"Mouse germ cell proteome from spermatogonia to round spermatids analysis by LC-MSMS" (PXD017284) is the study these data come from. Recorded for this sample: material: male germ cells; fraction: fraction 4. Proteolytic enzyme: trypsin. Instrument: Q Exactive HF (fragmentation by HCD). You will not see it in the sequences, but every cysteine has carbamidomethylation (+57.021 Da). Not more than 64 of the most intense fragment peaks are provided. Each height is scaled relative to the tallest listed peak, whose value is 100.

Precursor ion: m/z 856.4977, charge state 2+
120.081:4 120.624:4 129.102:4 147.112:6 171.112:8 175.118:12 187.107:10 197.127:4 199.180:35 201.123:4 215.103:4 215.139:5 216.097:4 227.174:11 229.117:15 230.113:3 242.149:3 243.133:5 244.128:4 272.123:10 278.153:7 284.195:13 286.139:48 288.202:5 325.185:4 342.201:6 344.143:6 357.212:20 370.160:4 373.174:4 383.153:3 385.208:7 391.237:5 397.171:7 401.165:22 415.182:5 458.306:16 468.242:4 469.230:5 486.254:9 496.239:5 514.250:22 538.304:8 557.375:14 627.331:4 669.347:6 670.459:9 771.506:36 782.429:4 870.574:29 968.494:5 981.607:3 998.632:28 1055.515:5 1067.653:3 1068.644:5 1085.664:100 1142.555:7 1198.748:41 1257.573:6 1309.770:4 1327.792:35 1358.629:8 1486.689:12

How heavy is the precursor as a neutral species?
It is 1710.981 Da, since (m/z − 1.00728) × 2 gives that value.

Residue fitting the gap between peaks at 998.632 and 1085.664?
Gap of 87.032 observed, consistent with residue mass 87.032 for serine (S).

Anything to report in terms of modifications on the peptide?
Nope.

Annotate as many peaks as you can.
y1 +R at 175.118 | y2 +I at 288.202 | y4 +GI at 458.306 | y5 +V at 557.375 | y6 +I at 670.459 | y7 +T at 771.506 | y8 +V at 870.574 | y9 +Q at 998.632 | y10 +S at 1085.664 | y11 +I at 1198.748 | y12 +E at 1327.792 | b2 +IG at 171.112 | b3 +D at 286.139 | b4 +V at 385.208 | b5 +E at 514.250 | b6 +I at 627.331 | y9-NH3 at 981.607 | y10-H2O at 1067.653 | y10-NH3 at 1068.644 | y12-H2O at 1309.770 | b5-H2O at 496.239 | a4 at 357.212 | a5 at 486.254 | internal DV-CO at 187.107 | internal TI-H2O at 197.127 | internal II-CO at 199.180 | internal IS at 201.123 | internal DV at 215.103 | internal TI at 215.139 | internal SQ at 216.097 | internal II at 227.174 | internal VE at 229.117 | internal EI at 243.133 | internal GDV at 272.123 | internal GII at 284.195 | internal VEI at 342.201 | internal DVE at 344.143 | internal GDVE at 401.165

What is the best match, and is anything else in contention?
IGDVEISQVTIVGIIR
Est. probability: 99%

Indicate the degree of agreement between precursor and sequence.
The mass error is -4.2 ppm, as the calculated m/z is 856.5013.